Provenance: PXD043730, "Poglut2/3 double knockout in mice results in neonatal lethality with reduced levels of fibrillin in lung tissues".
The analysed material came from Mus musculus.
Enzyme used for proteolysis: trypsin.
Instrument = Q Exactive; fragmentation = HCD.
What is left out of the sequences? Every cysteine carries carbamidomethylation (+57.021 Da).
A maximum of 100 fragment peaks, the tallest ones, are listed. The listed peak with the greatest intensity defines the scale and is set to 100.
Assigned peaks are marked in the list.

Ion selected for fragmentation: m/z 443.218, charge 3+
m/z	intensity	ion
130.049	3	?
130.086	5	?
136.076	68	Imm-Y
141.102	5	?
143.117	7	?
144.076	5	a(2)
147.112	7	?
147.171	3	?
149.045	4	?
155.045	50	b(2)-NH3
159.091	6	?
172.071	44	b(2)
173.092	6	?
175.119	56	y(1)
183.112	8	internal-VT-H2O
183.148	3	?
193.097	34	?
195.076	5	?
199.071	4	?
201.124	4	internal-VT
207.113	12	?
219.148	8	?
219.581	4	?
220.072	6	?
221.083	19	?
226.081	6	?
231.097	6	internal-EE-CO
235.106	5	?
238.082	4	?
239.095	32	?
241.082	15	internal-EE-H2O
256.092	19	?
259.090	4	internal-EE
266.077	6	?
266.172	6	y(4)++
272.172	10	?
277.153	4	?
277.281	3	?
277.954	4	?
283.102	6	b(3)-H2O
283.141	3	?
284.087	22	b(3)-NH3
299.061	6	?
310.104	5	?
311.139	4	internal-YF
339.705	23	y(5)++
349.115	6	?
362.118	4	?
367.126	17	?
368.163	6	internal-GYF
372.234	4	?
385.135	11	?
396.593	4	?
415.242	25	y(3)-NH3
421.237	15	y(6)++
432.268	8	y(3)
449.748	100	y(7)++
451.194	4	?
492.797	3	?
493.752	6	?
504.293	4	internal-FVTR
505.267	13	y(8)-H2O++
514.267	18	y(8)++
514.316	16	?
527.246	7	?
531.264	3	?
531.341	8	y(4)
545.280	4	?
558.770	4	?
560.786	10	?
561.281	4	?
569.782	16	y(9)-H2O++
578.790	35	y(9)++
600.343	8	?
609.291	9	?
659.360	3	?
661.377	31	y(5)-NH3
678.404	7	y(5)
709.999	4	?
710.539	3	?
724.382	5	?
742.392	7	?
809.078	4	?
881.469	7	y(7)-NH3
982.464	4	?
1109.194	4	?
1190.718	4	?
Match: GNEEGYFVTRR
Probability: 0.99
Lower-ranked matches: none
Explained intensity: 60%; Source protein: Fibulin-2 (Fbln2, P37889); Position in protein: 1161-1171; Residues the ladder does not order: G1-N2, T9-R10